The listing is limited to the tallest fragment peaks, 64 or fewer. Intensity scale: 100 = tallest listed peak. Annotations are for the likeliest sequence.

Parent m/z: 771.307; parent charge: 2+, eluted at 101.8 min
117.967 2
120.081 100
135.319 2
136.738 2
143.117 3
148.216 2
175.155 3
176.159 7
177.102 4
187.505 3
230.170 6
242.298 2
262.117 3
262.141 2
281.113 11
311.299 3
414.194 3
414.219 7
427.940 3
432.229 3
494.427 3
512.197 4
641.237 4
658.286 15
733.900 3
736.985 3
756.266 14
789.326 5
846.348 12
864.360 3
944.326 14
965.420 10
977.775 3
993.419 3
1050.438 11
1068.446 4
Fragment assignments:
  120.08 immonium F
  658.29 b4-98
  756.27 b4
  944.33 b6
  846.35 b6-98
  281.11 y2
  1050.44 b8-98
  414.22 b2-98
  230.17 whole tag
  789.33 b5-98
  641.24 b3
  512.20 b2
  993.42 b7-98
  262.12 int(GFG)
Rank 1: [TMT6plex]-S[Phospho]DEDMGFGLFD
Estimated confidence: 99%
Other possibilities: none in contention
Modifications: a TMT 6/10/11-plex tag on the N-terminus and phosphorylation on S1; Formula: C61[13C]4H94N12[15N]O26PS; Explained intensity: 74%; Backbone bonds with an ion: 5 of 10; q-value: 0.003; Precursor neutral mass: 1540.599 Da; Termini: one end was not made by the enzyme; Stretches of unproven order: S1-D2, M5-G6, F7-L9, F10-D11

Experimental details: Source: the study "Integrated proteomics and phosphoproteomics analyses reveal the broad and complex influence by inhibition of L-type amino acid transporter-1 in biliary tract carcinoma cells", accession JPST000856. The sample comes from Homo sapiens. Conditions of this sample: strain: KKU-213; material: biliary tract cancer cells; extract: IMAC phosphopeptide enrichment. Digested with trypsin. The peptides were measured on Q Exactive.